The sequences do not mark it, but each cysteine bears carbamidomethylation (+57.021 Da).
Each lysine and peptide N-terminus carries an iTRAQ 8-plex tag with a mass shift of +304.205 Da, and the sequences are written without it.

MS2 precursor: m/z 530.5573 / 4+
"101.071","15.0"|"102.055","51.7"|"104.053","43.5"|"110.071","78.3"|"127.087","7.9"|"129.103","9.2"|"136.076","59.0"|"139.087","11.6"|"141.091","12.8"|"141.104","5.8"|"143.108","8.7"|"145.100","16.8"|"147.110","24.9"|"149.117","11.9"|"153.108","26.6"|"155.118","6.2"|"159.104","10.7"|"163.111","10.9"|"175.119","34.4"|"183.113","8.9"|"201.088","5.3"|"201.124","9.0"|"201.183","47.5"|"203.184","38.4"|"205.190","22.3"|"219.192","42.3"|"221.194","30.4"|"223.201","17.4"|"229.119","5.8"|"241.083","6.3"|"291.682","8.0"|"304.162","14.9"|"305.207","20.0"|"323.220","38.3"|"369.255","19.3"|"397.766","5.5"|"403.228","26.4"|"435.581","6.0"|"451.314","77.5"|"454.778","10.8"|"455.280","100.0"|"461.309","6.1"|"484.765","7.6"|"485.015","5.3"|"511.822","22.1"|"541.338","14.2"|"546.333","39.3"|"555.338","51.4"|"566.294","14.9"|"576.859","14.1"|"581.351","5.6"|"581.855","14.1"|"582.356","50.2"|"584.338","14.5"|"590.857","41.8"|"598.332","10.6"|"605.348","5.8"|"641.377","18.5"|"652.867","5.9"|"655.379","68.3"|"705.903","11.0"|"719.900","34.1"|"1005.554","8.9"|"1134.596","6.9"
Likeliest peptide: KGDLSAEEVMK
Assignment confidence: 99%
Modifications: only the fixed ones
Molecular formula: C71[13C]21H159N22[15N]3O28S
Precursor mass error: -5.7 ppm
Share of listed intensity explained: 42%
Bond coverage: 10 of 10
Protein: KIAA1143 (KIAA1143, A0A452EF87)
Residues: 64-74
Observed mass: 2118.200 Da
Order not shown by the fragments: none
Peak identities: y1 = 451.314 | y2 = 582.356 | y2++ = 291.682 | b1++ = 369.255 | b2++ = 397.766 | b3++ = 455.280 | b4++ = 511.822 | b5++ = 555.338 | b6++ = 590.857 | b7++ = 655.379 | b8++ = 719.900 | b5-H2O++ = 546.333 | b6-H2O++ = 581.855 | imm E = 102.055 | imm M = 104.053

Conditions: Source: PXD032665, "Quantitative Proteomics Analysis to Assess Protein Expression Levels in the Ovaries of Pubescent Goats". The sample material stems from Capra hircus. Sample details: strain: Anhui white goat; material: ovary; itraq mix: prepubertal and pubertal ovaries. Digestion enzyme: trypsin. The mass spectrometer used for acquisition was Q Exactive HF.